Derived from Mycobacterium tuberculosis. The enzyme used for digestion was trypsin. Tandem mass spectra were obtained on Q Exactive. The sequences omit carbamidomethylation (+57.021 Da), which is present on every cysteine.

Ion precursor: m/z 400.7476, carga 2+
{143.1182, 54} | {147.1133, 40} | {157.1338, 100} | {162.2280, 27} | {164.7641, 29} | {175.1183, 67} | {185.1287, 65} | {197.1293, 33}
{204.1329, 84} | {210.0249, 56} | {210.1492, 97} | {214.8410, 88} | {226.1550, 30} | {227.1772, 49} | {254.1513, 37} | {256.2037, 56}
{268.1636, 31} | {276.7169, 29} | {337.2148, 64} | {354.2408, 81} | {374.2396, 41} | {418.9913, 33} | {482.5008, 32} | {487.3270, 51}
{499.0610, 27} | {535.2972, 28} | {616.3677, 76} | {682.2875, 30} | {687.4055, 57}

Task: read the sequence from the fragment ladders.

The precursor ion (m/z 400.7476, charge 2+) has a neutral mass of 799.481 Da.

Reading the y ions from the C-terminus, with water plus a proton (19.018) as the start:
y1 147.1133: +128.0955 = K
y2 204.1329: +57.0196 = G
y4 374.2396: +170.1067 = a gap, perhaps A + V, or G + L/I
y5 487.3270: +113.0874 = L/I
y6 616.3677: +129.0407 = E
y7 687.4055: +71.0378 = A
MH+ minus the last y ion: 113.08 = L/I

That gives LAEL(170.1067 Da)GK; these steps do not settle the rest. Leu and Ile weigh the same, so both are written L.

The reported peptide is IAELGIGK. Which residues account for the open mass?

170.1067 Da is GI, whose residues add up to 170.106.
Calculated mass 799.480 Da; observed 799.481 Da.

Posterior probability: 99%
Interpreted peaks: {"147.1133": "y1", "204.1329": "y2", "374.2396": "y4", "487.3270": "y5", "616.3677": "y6", "687.4055": "y7", "185.1287": "b2", "157.1338": "a2"}